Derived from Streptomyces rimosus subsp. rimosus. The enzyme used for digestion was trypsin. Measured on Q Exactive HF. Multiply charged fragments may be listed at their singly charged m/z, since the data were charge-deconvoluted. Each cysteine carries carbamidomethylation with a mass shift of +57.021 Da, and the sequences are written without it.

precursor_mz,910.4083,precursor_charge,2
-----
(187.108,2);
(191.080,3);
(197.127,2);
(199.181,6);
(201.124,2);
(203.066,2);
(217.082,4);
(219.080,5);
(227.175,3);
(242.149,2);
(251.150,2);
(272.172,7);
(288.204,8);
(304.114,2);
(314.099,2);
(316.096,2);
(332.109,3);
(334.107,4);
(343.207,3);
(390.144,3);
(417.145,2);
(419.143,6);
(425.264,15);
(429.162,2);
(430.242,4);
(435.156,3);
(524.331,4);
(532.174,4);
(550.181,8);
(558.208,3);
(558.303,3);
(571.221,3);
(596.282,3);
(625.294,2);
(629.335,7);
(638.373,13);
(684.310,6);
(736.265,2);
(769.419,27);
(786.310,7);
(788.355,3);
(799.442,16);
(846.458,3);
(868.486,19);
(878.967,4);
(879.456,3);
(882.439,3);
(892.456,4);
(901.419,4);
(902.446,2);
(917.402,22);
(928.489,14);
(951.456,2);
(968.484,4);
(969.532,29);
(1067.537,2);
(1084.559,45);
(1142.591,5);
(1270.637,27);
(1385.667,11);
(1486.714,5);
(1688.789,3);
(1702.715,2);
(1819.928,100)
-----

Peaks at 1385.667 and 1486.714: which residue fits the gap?
For a gap of 101.047, the match is threonine (T), with residue mass 101.048.

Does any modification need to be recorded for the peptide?
No reportable modification.

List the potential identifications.
1) MSDTDWDTVMNVHLR [very high, 99%]

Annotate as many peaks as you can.
201.12 = internal-TV, 203.07 = internal-SD, 217.08 = internal-DT, 219.08 = b2, 251.15 = internal-HL, 288.20 = y2, 304.11 = internal-SDT, 314.10 = internal-DTD-H2O, 316.10 = b3-H2O, 332.11 = internal-DTD, 334.11 = b3, 417.15 = b4-H2O, 419.14 = internal-SDTD, 425.26 = y3, 435.16 = b4, 524.33 = y4, 532.17 = b5-H2O, 550.18 = b5, 638.37 = y5, 736.27 = b6, 769.42 = y6, 868.49 = y7, 969.53 = y8, 1067.54 = y9-NH3, 1084.56 = y9, 1270.64 = y10, 1385.67 = y11, 1486.71 = y12

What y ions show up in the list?
y2, y3, y4, y5, y6, y7, y8, y9, y10, y11 and y12.

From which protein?
Short-chain reductase protein NovJ (novJ, A0ABY3ZBP2), residues 102 to 116.